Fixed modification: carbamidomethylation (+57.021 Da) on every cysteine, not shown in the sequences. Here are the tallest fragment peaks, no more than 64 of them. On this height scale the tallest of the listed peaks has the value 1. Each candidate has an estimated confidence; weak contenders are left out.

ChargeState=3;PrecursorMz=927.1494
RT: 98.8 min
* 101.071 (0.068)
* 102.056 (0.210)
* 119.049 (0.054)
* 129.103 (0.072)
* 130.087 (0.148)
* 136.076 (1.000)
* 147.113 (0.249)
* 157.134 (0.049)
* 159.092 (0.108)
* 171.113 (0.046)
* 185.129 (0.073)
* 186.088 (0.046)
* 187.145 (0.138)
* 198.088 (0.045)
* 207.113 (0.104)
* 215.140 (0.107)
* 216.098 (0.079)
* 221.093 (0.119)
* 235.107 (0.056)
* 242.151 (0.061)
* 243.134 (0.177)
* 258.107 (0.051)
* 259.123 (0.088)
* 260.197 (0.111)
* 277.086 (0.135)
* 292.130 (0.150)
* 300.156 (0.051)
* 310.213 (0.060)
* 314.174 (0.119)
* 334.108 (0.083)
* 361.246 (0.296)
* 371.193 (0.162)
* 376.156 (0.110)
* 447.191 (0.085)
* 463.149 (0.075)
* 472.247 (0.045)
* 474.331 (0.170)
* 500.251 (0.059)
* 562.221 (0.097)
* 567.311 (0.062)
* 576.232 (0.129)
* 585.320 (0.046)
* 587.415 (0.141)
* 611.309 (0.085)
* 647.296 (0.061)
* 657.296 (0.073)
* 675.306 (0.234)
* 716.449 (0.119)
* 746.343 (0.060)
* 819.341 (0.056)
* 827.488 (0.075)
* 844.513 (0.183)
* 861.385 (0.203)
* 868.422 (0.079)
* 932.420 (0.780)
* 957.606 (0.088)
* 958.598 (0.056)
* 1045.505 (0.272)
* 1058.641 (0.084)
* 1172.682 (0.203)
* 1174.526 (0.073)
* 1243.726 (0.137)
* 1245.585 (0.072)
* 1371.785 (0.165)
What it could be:
#1 LGEM[+15.9949]EVWALEAYGAANTLQELLTIK (0.50)
#2 LGEM[+15.9949]EVWALEAYGAANTLQELITIK (0.50)
Fragment ions (best match): {"imm Y": 136.076, "b8+": 932.420, "y3+": 361.246, "b9+": 1045.505, "y1+": 147.113, "b6+": 675.306, "imm E": 102.056, "y10+": 1172.682, "b7+": 861.385, "y7+": 844.513, "internal-LE": 243.134, "y4+": 474.331, "y13+": 1371.785, "internal-LQE": 371.193, "internal-AYG": 292.130, "y1-NH3+": 130.087, "y5+": 587.415, "internal-TL-CO": 187.145, "y11+": 1243.726, "internal-EM[+15.9949]": 277.086, "b5+": 576.232, "y6+": 716.449, "internal-YG": 221.093, "internal-ALE": 314.174, "y2+": 260.197, "internal-M[+15.9949]EV": 376.156, "imm W": 159.092, "internal-TL": 215.140, "internal-AY-CO": 207.113, "y8+": 957.606, "b4+": 447.191, "y9+": 1058.641, "internal-GEM[+15.9949]": 334.108, "internal-NT": 216.098, "b8-CH4SO+": 868.422, "internal-GEM[+15.9949]E": 463.149, "y7-NH3+": 827.488, "internal-AL": 185.129, "b6-H2O+": 657.296, "b11+": 1245.585, "y1-H2O+": 129.103, "imm Q": 101.071, "internal-LQ": 242.151, "internal-WALE": 500.251, "internal-AY": 235.107, "b3+": 300.156, "internal-QE": 258.107, "internal-AL-CO": 157.134, "b2+": 171.113, "internal-AN": 186.088, "internal-NT-H2O": 198.088}

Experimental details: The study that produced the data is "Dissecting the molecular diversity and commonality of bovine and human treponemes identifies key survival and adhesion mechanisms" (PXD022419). Enzyme used for proteolysis: trypsin. The measurements were made on Q Exactive.